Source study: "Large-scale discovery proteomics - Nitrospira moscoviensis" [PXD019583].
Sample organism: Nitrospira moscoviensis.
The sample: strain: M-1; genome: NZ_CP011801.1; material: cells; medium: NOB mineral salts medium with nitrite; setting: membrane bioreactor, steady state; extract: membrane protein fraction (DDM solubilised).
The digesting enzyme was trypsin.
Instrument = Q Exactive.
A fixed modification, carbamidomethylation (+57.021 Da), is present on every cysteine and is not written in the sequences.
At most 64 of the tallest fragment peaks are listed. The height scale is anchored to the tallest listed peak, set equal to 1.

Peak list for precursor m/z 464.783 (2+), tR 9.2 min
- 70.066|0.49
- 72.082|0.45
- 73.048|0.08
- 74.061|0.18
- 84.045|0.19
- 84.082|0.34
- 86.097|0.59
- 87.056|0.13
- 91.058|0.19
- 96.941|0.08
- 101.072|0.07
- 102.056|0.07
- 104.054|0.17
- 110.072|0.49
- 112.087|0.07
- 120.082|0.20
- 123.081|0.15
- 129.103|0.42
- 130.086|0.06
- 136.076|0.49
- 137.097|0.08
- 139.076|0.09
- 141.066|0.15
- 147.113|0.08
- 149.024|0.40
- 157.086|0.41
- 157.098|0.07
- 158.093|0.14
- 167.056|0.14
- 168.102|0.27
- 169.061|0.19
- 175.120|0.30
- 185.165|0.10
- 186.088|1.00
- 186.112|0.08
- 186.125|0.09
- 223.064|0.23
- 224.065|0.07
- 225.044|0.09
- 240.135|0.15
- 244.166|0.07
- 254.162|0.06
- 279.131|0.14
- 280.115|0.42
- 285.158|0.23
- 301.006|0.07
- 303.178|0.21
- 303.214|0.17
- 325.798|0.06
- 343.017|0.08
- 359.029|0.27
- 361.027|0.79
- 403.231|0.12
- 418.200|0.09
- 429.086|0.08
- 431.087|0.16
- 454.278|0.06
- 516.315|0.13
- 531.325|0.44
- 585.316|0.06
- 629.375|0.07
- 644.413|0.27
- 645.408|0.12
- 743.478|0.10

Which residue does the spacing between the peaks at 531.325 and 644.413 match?
The match is leucine or isoleucine (L/I): gap 113.088, residue mass 113.084.

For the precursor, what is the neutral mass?
The value is 927.551 Da, the product of (m/z − 1.00728) and 2.

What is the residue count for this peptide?
Number of residues: 8.

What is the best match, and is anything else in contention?
ANVLLDRK, probability 0.99

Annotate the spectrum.
186.088 is b2, 86.097 is imm. L/I, 72.082 is imm. V, 531.325 is y4, 129.103 is y1-H2O, 84.082 is imm. K-NH3, 644.413 is y5, 285.158 is b3, 169.061 is b2-NH3, 303.214 is y2, 158.093 is a2, 87.056 is imm. N, 743.478 is y6, 147.113 is y1, 112.087 is imm. R-NH3, 130.086 is y1-NH3

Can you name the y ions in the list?
y1, y2, y4, y5 and y6.

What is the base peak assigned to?
The ion at m/z 186.088 is b2, corresponding to the first 2 residues (AN), charge 1+.

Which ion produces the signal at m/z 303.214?
What appears at m/z 303.214 is y2, namely the last 2 residues (RK), charge 1+.

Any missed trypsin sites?
Missed cleavages: 1; C-terminal to R7.